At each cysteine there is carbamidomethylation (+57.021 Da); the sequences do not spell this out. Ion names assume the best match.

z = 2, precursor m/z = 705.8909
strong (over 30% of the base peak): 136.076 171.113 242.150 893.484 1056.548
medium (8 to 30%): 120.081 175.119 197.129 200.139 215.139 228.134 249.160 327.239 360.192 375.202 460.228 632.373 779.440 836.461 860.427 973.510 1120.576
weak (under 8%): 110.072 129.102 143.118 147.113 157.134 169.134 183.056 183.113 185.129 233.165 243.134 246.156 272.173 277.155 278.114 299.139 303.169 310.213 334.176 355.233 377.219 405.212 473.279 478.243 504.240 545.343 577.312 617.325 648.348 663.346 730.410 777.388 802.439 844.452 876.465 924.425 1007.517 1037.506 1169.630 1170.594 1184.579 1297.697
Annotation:
F immonium	120.081
Y immonium	136.076
a2	143.118
int. AL-CO	157.134
b2	171.113
y1	175.119
int. AL	185.129
b3	242.150
int. LY-CO	249.160
int. LY	277.155
int. YGG	278.114
a4	327.239
int. LYG	334.176
b4	355.233
int. GALY	405.212
y5	545.343
y6	632.373
y7	779.440
y8	836.461
y9-NH3	876.465
y9	893.484
y10	1056.548
y11	1169.630
y13	1297.697
Sequences that fit:
* LGALYGGFSSALVR (99%)
Modified residues: none; Chemical formula: C65H103N17O18; Calculated monoisotopic mass: 1409.7667 Da; Explained intensity: 65%; Bonds covered: 10 of 13

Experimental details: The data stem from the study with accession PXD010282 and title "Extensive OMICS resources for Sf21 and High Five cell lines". Species in the dataset: Spodoptera frugiperda and Trichoplusia ni. Conditions of this sample: strain: Sf21; material: cells; extract: tryptic peptides, high pH reversed-phase prefractionated; method: MaxQuant Andromeda peak list, HCD FTMS. The protease here was trypsin. The peak lists were processed by MaxQuant, which moves fragments of known charge to their 1+ m/z.